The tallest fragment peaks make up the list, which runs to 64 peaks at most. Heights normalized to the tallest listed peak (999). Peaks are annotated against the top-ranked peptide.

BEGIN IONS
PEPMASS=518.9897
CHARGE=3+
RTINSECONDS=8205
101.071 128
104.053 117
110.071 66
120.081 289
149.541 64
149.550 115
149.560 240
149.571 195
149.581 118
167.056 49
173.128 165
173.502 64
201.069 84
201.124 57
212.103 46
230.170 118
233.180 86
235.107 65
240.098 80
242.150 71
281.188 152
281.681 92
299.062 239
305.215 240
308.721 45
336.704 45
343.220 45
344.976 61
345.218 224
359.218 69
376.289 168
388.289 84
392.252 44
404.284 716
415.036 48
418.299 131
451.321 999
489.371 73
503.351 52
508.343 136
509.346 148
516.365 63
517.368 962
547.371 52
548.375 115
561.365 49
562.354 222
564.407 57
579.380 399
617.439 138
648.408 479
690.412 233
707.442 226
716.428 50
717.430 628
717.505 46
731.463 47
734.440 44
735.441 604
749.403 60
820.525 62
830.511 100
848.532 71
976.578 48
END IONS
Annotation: y1 +K[+304.2071] 451.321; y2 +Q 579.380; y3 +Q 707.442; y4 +L 820.525; b1 +[+304.2071]-V 404.284; b2 +I 517.368; b3 +M 648.408; b4 +S 735.441; b5 +L 848.532; b6 +Q 976.578; y2-H2O 561.365; y2-NH3 562.354; y2-NH3++ 281.681; y3-NH3 690.412; b4-H2O 717.430; b5-H2O 830.511; a1 376.289; a2 489.371; int SL-CO 173.128; int SL 201.124; int LQ 242.150; Q immonium 101.071; M immonium 104.053; cleaved tag 305.215
Proposed peptide: [+304.2071]-VIMSLQQK[+304.2071] [0.99]
Modifications: a TMTpro tag on the N-terminus and a TMTpro tag on K8
Molecular formula: C57[13C]14H125N13[15N]4O18S
Theoretical neutral mass: 1553.9460 Da
Error: +0.8 ppm
Explained intensity: 64%
Source protein: Calpain-6 (Capn6, O35646)
Species: Mus musculus
Residues the ladder does not order: none

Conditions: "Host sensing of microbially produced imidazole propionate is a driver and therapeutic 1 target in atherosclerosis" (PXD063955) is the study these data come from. The sample material stems from Mus musculus. Digestion of the proteins employed trypsin. Instrument and fragmentation method: Orbitrap Fusion, HCD.